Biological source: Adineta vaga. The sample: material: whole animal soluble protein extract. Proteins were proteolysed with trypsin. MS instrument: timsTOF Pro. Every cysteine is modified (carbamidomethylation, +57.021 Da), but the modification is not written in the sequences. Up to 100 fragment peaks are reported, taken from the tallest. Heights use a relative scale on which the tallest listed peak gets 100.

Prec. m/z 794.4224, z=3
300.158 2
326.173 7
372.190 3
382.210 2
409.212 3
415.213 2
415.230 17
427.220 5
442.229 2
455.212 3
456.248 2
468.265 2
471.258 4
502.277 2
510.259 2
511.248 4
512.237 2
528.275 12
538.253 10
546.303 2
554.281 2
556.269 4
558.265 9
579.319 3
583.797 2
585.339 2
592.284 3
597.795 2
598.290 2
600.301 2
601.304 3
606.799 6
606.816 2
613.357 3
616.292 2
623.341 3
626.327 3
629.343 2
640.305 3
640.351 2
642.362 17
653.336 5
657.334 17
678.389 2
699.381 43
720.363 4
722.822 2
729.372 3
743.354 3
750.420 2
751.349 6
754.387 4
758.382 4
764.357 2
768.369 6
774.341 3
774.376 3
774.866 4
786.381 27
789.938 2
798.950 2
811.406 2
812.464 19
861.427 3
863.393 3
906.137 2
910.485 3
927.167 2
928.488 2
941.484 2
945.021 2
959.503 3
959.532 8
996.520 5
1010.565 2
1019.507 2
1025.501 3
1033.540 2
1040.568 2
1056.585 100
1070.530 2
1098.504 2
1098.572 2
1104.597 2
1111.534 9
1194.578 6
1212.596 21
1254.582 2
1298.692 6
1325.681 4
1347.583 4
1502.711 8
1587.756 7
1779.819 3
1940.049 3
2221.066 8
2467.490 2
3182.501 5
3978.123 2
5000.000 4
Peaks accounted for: y4 415.230; y6 +LN 642.362; y7 +G 699.381; y8 +L 812.464; y9 +F 959.532; y10 +P 1056.585; y11^2 +L 585.339; b5 558.265; b6 +V 657.334; b7 +E 786.381; b9 +PI 996.520; b10 +D 1111.534; b11 +T 1212.596; b12 +L 1325.681; y15-17^2 789.938; b6-17 640.305; b7-18 768.369; b11-18 1194.578; a6 629.343; a7 758.382; internal VEP 326.173; internal SGQV 372.190; internal GLNP 382.210; internal PIDT 427.220; internal EPID 455.212; internal QVVE 456.248
Candidate peptides:
1) WSGQVVEPIDTLPFLGLNPGNK, likely
2) WSGQVVEPLDTLPFLGLNPGNK, unlikely